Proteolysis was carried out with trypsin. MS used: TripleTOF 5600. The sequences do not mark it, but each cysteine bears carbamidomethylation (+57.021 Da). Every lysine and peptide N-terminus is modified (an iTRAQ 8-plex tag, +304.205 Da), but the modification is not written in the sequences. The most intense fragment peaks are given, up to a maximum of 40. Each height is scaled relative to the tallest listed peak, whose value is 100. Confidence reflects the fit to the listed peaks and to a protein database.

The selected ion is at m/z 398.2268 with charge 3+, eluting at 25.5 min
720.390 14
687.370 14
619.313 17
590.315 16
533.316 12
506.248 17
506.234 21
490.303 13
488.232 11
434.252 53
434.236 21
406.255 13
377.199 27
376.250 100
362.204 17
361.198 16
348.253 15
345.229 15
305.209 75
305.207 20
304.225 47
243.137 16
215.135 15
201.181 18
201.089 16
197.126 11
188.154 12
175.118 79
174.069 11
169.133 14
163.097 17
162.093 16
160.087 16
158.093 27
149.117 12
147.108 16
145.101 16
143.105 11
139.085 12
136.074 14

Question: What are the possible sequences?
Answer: APTLEAMR, probability 99%

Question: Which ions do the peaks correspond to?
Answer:
175.118 y1
377.199 y3
506.234 y4
619.313 y5
376.250 b1
158.093 y1-NH3
488.232 y4-H2O
348.253 a1
305.209 tag ion

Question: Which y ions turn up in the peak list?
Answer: y1, y3, y4 and y5.

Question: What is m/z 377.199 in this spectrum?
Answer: m/z 377.199 is identified as y3, representing the last 3 residues (AMR), charge 1+.

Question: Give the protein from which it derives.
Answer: Mitogen-activated protein kinase (MAPK3, A0ABI7ZVT5), residues 109 to 116.